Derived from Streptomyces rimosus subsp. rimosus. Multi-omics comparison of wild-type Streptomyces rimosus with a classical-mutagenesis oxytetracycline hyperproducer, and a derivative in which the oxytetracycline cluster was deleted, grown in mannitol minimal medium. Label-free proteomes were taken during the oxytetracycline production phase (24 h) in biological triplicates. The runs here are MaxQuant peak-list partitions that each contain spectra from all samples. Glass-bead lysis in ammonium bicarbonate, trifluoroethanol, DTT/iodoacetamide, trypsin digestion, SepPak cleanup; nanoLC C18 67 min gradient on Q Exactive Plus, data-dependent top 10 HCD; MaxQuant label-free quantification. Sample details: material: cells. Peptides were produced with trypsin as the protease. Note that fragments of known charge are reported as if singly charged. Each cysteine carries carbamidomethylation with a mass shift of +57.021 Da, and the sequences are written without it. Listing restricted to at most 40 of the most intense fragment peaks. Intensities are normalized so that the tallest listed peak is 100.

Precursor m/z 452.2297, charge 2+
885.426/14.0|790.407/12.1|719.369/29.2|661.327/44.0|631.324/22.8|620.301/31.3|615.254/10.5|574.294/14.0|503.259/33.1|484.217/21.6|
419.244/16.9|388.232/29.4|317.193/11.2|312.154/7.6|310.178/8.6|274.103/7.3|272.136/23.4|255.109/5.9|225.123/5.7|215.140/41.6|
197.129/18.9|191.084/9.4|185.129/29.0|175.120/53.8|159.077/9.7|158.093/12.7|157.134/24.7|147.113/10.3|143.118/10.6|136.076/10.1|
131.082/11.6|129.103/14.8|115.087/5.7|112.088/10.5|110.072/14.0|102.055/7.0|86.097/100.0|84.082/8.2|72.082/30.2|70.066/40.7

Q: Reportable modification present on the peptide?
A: Negative.

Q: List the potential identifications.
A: ELSADAAAR 99%

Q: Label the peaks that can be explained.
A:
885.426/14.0 [?]|790.407/12.1 [?]|719.369/29.2 [?]|661.327/44.0 [y7]|631.324/22.8 [?]|620.301/31.3 [?]|615.254/10.5 [?]|574.294/14.0 [y6]|503.259/33.1 [y5]|484.217/21.6 [?]|
419.244/16.9 [?]|388.232/29.4 [y4]|317.193/11.2 [y3]|312.154/7.6 [b3-H2O]|310.178/8.6 [?]|274.103/7.3 [int(SAD)]|272.136/23.4 [?]|255.109/5.9 [?]|225.123/5.7 [b2-H2O]|215.140/41.6 [a2]|
197.129/18.9 [?]|191.084/9.4 [?]|185.129/29.0 [?]|175.120/53.8 [y1]|159.077/9.7 [int(SA)]|158.093/12.7 [y1-NH3]|157.134/24.7 [?]|147.113/10.3 [?]|143.118/10.6 [?]|136.076/10.1 [?]|
131.082/11.6 [int(SA-CO)]|129.103/14.8 [?]|115.087/5.7 [?]|112.088/10.5 [Imm-R-NH3]|110.072/14.0 [?]|102.055/7.0 [a1]|86.097/100.0 [Imm-L/I]|84.082/8.2 [?]|72.082/30.2 [?]|70.066/40.7 [?]

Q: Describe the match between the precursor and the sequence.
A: Against the calculated m/z of 452.2302, the error is -1.0 ppm.

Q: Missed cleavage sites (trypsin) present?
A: No missed cleavages.